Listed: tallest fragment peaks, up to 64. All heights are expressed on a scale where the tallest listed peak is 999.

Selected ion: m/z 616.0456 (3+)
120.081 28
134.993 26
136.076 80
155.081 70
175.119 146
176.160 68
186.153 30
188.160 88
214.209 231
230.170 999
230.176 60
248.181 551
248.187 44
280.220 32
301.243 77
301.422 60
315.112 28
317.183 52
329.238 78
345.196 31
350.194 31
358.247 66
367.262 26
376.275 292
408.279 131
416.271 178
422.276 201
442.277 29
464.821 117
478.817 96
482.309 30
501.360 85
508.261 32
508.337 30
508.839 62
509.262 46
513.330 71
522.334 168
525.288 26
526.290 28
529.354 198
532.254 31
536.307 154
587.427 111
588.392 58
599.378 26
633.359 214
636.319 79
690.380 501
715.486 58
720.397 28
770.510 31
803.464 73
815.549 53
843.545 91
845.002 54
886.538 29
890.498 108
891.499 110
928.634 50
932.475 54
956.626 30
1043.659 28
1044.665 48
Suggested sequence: (tmt)-K(tmt)QQLSIGPC(cam)K(tmt)
Assignment confidence: 99%
Formula: C73[13C]12H147N18[15N]3O21S | Mass error: +1.9 ppm | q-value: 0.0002 | Protein: Arf-GAP with GTPase, ANK repeat and PH domain-containing protein 1 (Agap1, Q8BXK8) | Taxon: Mus musculus | Observed mass: 1845.115 Da
Annotation:
230.17: tag ion
690.38: y_4
376.28: y_1
633.36: y_3
422.28: b_3++
522.33: b_5++
536.31: y_2
587.43: b_1
891.50: y_6 M+1
890.50: y_6
478.82: b_4++
843.55: b_3
803.46: y_5
513.33: b_5-H2O++
358.25: b_2++
715.49: b_2
815.55: a_3
317.18: y_3++
928.63: a_4
956.63: b_4
315.11: internal GPC(cam)
1043.66: b_5

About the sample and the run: Material from Mus musculus was analysed. Sample details: run type: fraction series; material: hippocampus; time: 12 months of age; extract: RIPA-insoluble fraction (8 M urea, 2% SDS); tmt mix: wild type and N40K transgenic; fraction: 30. The digesting enzyme was trypsin. Instrument and fragmentation method: Q Exactive HF, HCD.